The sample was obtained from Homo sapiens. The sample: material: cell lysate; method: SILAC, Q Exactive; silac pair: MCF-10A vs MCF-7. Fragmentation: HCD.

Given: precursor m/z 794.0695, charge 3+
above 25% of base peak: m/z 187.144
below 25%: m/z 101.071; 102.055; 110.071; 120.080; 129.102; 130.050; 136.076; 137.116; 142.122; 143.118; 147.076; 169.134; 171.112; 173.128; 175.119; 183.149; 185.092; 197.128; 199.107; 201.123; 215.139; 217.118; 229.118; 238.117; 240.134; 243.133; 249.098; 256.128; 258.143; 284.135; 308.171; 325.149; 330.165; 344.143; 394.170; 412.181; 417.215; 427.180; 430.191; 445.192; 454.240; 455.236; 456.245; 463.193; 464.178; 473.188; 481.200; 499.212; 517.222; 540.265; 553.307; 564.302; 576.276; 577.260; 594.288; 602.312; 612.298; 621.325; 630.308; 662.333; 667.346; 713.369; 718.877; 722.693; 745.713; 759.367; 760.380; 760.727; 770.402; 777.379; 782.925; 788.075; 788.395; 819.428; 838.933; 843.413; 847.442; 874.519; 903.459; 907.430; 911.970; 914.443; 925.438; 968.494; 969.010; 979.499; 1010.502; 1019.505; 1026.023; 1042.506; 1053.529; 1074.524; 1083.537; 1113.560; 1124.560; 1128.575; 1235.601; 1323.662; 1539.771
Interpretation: TIDDLEEKLAQAKEENVGLHQ (firm, 99%)
Modifications: none
Calculated monoisotopic mass: 2379.1918 Da
Explained intensity: 61%
Bonds covered: 17 of 20
Species: Homo sapiens
Observed mass: 2379.187 Da
Identified fragments: 187.144 = a2 | 110.071 = immonium H | 1083.537 = y19 2+ | 215.139 = b2 | 284.135 = y2 | 147.076 = y1 | 445.192 = b4 | 101.071 = immonium Q | 454.240 = y4 | 925.438 = y8 | 911.970 = y16 2+ | 1026.023 = y18 2+ | 847.442 = y15 2+ | 1053.529 = y9 | 788.395 = precursor-NH3 3+ | 344.143 = int(IDD) | 722.693 = y19 3+ | 1323.662 = y12 | 330.165 = b3 | 130.050 = y1-NH3 | 914.443 = b16 2+ | 240.134 = int(EK-H2O) | 903.459 = y16-NH3 2+ | 427.180 = b4-H2O | 143.118 = int(GL-CO) | 1074.524 = y19-H2O 2+ | 201.123 = int(ID-CO) | 1124.560 = y10 | 667.346 = y6 | 171.112 = int(GL) | 782.925 = y14 2+ | 197.128 = b2-H2O | 838.933 = y15-NH3 2+ | 718.877 = y13 2+ | 662.333 = y12 2+ | 473.188 = int(DDLE) | 102.055 = immonium E | 540.265 = b5-H2O | 1128.575 = b10 | 308.171 = int(GLH) | 243.133 = int(LE) | 907.430 = y8-H2O | 1235.601 = y11-NH3 | 553.307 = y5 | 229.118 = int(ID) | 258.143 = int(EK)